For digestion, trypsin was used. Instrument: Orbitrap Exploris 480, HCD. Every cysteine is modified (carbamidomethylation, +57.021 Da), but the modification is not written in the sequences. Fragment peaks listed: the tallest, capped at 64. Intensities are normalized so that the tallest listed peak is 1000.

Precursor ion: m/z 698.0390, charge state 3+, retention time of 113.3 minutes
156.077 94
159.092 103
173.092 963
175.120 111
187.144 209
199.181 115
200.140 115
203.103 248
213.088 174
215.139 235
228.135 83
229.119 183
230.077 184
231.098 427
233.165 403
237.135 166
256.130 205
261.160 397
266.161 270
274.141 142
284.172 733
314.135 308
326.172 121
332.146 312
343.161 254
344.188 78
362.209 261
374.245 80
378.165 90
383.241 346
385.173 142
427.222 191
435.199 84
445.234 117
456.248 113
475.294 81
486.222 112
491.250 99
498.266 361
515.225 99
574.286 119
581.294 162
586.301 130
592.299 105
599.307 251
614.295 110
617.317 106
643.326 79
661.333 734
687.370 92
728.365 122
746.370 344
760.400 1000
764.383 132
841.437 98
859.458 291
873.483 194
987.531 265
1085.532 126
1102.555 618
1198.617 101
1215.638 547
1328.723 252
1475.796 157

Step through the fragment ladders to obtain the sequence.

The precursor ion (m/z 698.0390, charge 3+) has a neutral mass of 2091.095 Da.

The y series is read from the C-terminus and starts from water plus a proton (19.018):
y2 284.172: +265.154 = possibly H + K (order not shown)
y3 383.241: +99.069 = V
y4 498.266: +115.025 = D
y5 661.333: +163.067 = Y
y6 760.400: +99.067 = V
y7 873.483: +113.083 = L/I
y8 987.531: +114.048 = N
y9 1102.555: +115.024 = D
y10 1215.638: +113.083 = L/I
y11 1328.723: +113.085 = L/I
y12 1475.796: +147.073 = F
Last y -> MH+ (whole peptide): 616.31 = a gap (residues unknown)

b fragments, read from the N-terminus, starting with one proton (1.007):
b2 173.092: +172.085 = possibly A + T (order not shown)
b3 274.141: +101.049 = T
b? 617.317: +343.176 = a gap (residues unknown)
b? 764.383: +147.066 = F

These singly charged ions give only part of the sequence: {172.085}T{343.176}FLLDNLVYDV{265.154}. Mass does not tell L from I, so L stands for either.

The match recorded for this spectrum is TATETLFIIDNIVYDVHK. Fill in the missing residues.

TA accounts for the 172.085 gap (calc. 172.085).
ETL accounts for the 343.176 gap (calc. 343.174).
HK accounts for the 265.154 gap (calc. 265.154).
Whole peptide: calculated 2091.089 Da, measured 2091.095.

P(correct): 99%
Matched peaks: 173.092 = b2 | 187.144 = int. TL-28 | 200.140 = int. NI-28 | 203.103 = int. TE-28 | 213.088 = int. TE-18 | 215.139 = int. TL | 228.135 = int. NI | 229.119 = int. ID | 230.077 = int. DN | 231.098 = int. TE | 233.165 = int. LF-28 | 237.135 = int. VH | 256.130 = b3-18 | 261.160 = int. LF | 266.161 = y2-18 | 274.141 = b3 | 284.172 = y2 | 314.135 = int. TET-18 | 332.146 = int. TET | 343.161 = int. IDN | 362.209 = int. TLF | 374.245 = int. LFI | 378.165 = int. VYD | 383.241 = y3 | 385.173 = b4-18 | 445.234 = int. TETL | 456.248 = int. IIDN | 475.294 = int. TLFI | 486.222 = b5-18 | 491.250 = int. ETLF | 498.266 = y4 | 515.225 = int. YDVH | 599.307 = b6-18 | 617.317 = b6 | 643.326 = y5-18 | 661.333 = y5 | 746.370 = b7-18 | 760.400 = y6 | 764.383 = b7 | 859.458 = b8-18 | 873.483 = y7 | 987.531 = y8 | 1085.532 = y9-17 | 1102.555 = y9 | 1198.617 = y10-17 | 1215.638 = y10 | 1328.723 = y11 | 1475.796 = y12